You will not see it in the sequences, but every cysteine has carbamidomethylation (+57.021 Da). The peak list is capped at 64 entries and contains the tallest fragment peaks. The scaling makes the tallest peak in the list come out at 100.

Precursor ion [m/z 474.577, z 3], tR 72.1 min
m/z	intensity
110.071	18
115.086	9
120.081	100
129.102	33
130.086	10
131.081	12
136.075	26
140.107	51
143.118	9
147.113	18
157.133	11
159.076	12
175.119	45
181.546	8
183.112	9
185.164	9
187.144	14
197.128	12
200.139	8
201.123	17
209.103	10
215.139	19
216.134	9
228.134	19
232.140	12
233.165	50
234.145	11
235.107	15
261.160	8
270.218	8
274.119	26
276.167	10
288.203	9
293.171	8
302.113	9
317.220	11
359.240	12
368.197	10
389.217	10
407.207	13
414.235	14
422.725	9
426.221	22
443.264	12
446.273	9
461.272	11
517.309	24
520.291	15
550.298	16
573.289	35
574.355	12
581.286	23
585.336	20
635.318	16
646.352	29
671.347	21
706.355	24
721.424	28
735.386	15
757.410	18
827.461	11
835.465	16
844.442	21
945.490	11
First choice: FIDTTSK(+56.03)FGHGR
How sure: 0.90
Not ruled out: none in contention
Modified residues: propionylation on K7 | Formula: C64H96N18O19 | Theoretical neutral mass: 1420.7099 Da | Bond coverage: 8 of 11 | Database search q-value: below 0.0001 | Precursor neutral mass: 1420.709 Da
Peak identities: 120.081: imm(F) | 233.165: a2 | 175.119: y1 | 573.289: y5 | 581.286: y10++ | 426.221: y4 | 844.442: y7 | 110.071: imm(H) | 757.410: y6 | 232.140: y2 | 945.490: y8 | 389.217: internal K(+56.03)FG | 422.725: y7++ | 261.160: b2

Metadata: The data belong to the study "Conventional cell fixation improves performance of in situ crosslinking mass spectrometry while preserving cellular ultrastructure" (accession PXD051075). The study's record names Escherichia coli and Homo sapiens. Recorded for this sample: strain: A549; material: cells; treatment: 4% formaldehyde fixation; dose: 1 mM labeling reagent; time: 30 min labeling; medium: Ham's F-12K with 10% FBS. Proteins were subjected to digestion with trypsin. The instrument was Orbitrap Eclipse, and the fragmentation method was HCD.